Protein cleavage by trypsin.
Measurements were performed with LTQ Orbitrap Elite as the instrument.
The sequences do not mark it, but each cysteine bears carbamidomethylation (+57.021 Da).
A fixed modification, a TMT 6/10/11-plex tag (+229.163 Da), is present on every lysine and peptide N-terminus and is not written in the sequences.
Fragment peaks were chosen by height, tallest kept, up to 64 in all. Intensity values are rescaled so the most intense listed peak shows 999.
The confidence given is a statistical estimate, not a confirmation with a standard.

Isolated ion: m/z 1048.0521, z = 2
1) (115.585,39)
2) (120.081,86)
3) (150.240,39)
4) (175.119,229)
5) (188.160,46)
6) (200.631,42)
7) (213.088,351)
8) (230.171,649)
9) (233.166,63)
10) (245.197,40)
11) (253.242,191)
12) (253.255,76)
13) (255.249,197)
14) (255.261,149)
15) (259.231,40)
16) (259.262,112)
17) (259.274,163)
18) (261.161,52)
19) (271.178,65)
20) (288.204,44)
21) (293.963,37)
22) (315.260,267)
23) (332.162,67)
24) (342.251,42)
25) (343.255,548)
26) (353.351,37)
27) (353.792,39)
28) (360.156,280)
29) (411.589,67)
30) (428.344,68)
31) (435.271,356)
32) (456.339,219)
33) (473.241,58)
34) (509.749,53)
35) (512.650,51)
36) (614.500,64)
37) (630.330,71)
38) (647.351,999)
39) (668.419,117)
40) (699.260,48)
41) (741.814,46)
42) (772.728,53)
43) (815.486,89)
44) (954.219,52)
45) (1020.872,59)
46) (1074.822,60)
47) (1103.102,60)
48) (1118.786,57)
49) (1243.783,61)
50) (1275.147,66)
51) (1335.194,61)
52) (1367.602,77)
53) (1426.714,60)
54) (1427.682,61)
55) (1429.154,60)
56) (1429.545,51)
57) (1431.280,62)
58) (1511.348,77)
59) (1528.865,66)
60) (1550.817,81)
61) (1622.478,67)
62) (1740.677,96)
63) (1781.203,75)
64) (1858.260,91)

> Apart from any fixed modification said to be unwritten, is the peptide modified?
No modification to report.

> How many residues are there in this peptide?
It contains 15 residues.

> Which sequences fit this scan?
LLPDFFLEEDPDFLR
Posterior probability: 0.99

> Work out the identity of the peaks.
175.119 y1+, 288.204 y2+, 435.271 y3+, 647.351 y5+, 1427.682 y11+, 343.255 b1+, 456.339 b2+, 668.419 b4+, 815.486 b5+, 271.178 y2-NH3+, 630.330 y5-NH3+, 315.260 a1+, 428.344 a2+, 213.088 int. PD, 233.166 int. FL-CO, 261.161 int. FL, 360.156 int. PDF, 473.241 int. LPDF, 120.081 Imm-F, 230.171 cleaved tag

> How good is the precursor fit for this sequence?
The expected m/z is 1048.0511, making the error +1.0 ppm.

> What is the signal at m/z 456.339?
m/z 456.339 represents b2+, namely the first 2 residues (LL), charge 1+.

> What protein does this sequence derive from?
Hydroxysteroid dehydrogenase-like protein 2 (MGAL_10B011465, A0A8B6BVE0), residues 271 to 285.

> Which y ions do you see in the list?
y1, y2, y3, y5 and y11.